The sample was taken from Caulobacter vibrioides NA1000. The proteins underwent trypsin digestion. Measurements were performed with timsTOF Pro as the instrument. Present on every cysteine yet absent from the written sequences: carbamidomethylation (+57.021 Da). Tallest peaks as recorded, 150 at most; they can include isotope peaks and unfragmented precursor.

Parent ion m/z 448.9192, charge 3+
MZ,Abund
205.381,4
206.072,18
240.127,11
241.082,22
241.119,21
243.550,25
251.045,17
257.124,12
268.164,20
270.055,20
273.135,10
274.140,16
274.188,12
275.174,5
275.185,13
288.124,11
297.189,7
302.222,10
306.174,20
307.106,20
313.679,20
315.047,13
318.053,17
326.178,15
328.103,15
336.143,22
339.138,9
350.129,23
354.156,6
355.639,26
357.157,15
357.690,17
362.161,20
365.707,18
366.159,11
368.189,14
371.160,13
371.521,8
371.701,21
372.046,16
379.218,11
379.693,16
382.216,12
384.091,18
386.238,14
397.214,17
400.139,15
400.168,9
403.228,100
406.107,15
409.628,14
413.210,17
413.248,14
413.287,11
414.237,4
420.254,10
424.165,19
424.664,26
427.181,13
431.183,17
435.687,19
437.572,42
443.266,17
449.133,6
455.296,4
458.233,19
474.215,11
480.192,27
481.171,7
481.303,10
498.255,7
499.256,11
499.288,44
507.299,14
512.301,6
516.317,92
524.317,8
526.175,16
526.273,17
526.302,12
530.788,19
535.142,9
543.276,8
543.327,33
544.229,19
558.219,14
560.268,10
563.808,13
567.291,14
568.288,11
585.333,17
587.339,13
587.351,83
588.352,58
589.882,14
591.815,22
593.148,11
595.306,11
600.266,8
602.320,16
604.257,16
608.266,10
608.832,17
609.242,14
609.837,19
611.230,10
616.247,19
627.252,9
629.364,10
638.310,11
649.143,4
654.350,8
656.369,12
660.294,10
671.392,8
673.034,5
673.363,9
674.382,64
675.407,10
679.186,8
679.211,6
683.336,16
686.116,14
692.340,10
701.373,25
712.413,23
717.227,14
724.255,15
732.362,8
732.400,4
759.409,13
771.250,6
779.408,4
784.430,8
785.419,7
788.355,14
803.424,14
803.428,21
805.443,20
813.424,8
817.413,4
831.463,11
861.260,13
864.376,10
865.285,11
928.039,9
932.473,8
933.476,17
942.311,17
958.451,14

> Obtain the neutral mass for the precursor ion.
The m/z less the proton mass (1.00728), all multiplied by 3, is 1343.736 Da.

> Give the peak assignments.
[(274.188, "y2"), (403.228, "y3"), (516.317, "y4"), (587.351, "y5"), (674.382, "y6"), (803.424, "y7"), (932.473, "y8"), (530.788, "y9(2+)"), (608.832, "y11(2+)"), (413.287, "b4"), (499.288, "y4-NH3"), (656.369, "y6-H2O"), (785.419, "y7-H2O"), (268.164, "b3-NH3"), (524.317, "b5-H2O"), (654.350, "b6-NH3"), (414.237, "internal-GVKE"), (588.352, "y5 iso1")]

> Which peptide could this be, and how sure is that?
KGVKEESALEVR 0.99

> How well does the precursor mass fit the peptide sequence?
Theoretical m/z = 448.9209, thus error = -3.8 ppm.

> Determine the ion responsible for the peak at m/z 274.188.
Peak m/z 274.188 -> y2: the last 2 residues (VR), charge 1+.

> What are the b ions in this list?
b4.